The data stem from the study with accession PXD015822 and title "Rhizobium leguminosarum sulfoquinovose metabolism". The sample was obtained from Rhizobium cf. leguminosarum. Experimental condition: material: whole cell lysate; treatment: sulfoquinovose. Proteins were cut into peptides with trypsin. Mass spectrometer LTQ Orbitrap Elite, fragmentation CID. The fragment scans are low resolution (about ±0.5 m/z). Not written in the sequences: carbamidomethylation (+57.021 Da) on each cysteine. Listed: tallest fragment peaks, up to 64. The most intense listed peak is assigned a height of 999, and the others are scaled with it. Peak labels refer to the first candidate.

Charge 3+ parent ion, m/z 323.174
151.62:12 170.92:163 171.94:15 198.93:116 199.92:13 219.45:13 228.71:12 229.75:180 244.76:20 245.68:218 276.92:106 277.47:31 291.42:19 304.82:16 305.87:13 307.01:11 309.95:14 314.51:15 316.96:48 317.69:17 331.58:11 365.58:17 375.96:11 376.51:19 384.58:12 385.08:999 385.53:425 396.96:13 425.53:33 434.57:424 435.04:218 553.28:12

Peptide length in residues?
8 residues long.

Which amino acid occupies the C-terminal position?
Lysine (K)

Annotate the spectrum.
b2 or b4-H2O(2+)	198.93
y4(2+)	276.92
y6(2+)	385.08
y7(2+)	434.57

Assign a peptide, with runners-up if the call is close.
VVSEDKYK, 0.99

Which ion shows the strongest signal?
The ion at m/z 385.08 is y6(2+), corresponding to the last 6 residues (SEDKYK), charge 2+.

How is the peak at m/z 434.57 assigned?
mz=434.57; ion=y7(2+); description=the last 7 residues (VSEDKYK), charge 2+

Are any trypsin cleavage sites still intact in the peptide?
Cleavage did not occur after K6; the total is 1.